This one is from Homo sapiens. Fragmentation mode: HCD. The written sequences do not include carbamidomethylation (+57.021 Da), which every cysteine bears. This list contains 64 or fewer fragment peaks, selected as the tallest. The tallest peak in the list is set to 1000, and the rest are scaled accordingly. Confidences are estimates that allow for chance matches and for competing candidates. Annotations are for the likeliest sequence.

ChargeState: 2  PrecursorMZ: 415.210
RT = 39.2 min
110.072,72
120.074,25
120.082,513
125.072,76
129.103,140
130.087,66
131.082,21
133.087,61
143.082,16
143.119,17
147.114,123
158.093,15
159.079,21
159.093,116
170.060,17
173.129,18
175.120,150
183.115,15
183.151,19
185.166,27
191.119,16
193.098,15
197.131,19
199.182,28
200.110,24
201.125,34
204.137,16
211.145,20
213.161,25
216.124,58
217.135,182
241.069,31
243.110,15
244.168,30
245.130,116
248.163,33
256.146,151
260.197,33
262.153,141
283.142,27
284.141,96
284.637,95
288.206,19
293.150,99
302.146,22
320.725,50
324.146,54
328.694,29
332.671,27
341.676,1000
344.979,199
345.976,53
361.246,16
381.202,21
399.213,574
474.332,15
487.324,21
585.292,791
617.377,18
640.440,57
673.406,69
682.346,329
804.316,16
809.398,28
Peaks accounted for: 175.120 -> y1 +R, 262.153 -> y2 +S, 399.213 -> y3 +H, 585.292 -> y4 +W, 293.150 -> y4^2, 682.346 -> y5 +P, 341.676 -> y5^2, 245.130 -> b2 +FP, 284.637 -> b4^2 +WH, 158.093 -> y1-NH3, 381.202 -> y3-H2O, 284.141 -> y4-H2O^2, 332.671 -> y5-H2O^2, 217.135 -> a2, 324.146 -> internal WH, 110.072 -> imm(H), 120.082 -> imm(F), 159.093 -> imm(W)
Likeliest peptide: FPWHSR (confident, 98%)
Modified residues: none | Elemental formula: C40H52N12O8 | Calculated monoisotopic mass: 828.4031 Da | Intensity explained: 70% | From protein: VPS35 endosomal protein-sorting factor-like (VPS35L, Q7Z3J2) | Precursor neutral mass: 828.405 Da | Residues whose order the peaks leave open: none